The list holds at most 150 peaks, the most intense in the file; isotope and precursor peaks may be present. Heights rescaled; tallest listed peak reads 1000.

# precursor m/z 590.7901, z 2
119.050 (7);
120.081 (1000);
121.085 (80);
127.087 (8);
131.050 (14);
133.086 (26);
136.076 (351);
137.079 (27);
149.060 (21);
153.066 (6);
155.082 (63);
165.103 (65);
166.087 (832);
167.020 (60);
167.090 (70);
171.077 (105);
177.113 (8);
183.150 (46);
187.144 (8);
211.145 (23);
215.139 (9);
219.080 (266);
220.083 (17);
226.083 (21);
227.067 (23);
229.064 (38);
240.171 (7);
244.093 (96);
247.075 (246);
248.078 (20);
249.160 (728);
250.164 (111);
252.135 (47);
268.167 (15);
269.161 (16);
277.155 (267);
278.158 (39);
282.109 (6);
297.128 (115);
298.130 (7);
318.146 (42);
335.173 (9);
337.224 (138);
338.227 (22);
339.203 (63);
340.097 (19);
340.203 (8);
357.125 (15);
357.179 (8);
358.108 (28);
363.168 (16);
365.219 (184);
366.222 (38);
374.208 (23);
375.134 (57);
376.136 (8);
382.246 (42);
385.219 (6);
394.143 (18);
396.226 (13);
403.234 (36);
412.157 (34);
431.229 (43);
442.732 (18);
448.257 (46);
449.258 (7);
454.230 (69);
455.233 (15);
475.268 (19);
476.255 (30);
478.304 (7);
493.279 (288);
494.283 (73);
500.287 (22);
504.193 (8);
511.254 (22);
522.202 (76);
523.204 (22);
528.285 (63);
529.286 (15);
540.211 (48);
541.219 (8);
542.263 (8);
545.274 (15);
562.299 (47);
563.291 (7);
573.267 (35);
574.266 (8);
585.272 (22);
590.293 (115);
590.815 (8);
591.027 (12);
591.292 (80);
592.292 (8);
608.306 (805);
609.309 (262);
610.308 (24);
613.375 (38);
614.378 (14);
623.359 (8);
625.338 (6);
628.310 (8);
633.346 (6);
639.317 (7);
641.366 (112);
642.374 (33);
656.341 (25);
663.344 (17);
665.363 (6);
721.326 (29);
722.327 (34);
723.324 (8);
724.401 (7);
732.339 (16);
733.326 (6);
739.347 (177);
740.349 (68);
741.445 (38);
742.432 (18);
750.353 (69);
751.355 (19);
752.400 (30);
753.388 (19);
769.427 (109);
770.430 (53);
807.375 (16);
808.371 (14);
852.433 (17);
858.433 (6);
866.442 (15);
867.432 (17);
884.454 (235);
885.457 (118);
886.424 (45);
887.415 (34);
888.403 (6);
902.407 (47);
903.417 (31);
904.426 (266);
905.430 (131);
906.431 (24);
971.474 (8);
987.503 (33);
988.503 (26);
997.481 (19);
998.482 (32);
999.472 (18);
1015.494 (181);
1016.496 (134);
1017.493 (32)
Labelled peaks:
  166.09 y1
  297.13 y2
  412.16 y3
  540.21 y4
  750.35 y6
  807.38 y7
  904.43 y8
  277.16 b2
  374.21 b3
  431.23 b4
  528.29 b5
  641.37 b6
  769.43 b7
  884.45 b8
  1015.49 b9
  394.14 y3-H2O
  522.20 y4-H2O
  732.34 y6-H2O
  733.33 y6-NH3
  623.36 b6-H2O
  752.40 b7-NH3
  866.44 b8-H2O
  867.43 b8-NH3
  997.48 b9-H2O
  249.16 a2
  403.23 a4
  500.29 a5
  613.38 a6
  987.50 a9
  127.09 int PG-CO
  155.08 int PG
  183.15 int LP-CO
  211.15 int LP
  219.08 int DM-CO
  244.09 int QD
  247.08 int DM
  252.14 int PGP
  268.17 int LPG
  339.20 int PLQ
  357.18 int LQD
  365.22 int LPGP
  375.13 int QDM
  396.23 int GPLQ
  454.23 int PLQD
  493.28 int PGPLQ
  585.27 int PLQDM
  608.31 int PGPLQD
  120.08 imm F
  136.08 imm Y
  121.09 imm F isotope
  137.08 imm Y isotope
  167.09 y1 isotope
  220.08 int DM-CO isotope
  248.08 int DM isotope
  250.16 a2 isotope
  278.16 b2 isotope
  298.13 y2 isotope
  340.20 int PLQ isotope
  366.22 int LPGP isotope
  376.14 int QDM isotope
  455.23 int PLQD isotope
  494.28 int PGPLQ isotope
  523.20 y4-H2O isotope
  529.29 b5 isotope
  541.22 y4 isotope
  609.31 int PGPLQD isotope
  610.31 int PGPLQD 2nd isotope
  614.38 a6 isotope
  642.37 b6 isotope
  751.36 y6 isotope
  770.43 b7 isotope
  808.37 y7 isotope
  885.46 b8 isotope
  905.43 y8 isotope
  906.43 y8 2nd isotope
  988.50 a9 isotope
  1016.50 b9 isotope
  1017.49 b9 2nd isotope
Top hit: YLPGPLQDMF
Probability correct: 99%
Alternatives: nothing close
Modifications: none; Error: +1.9 ppm; Intensity explained: 81%; Protein's organism: Homo sapiens; Order not shown by the fragments: Y1-L2

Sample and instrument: Organism of origin: Homo sapiens. Fragmentation used: HCD.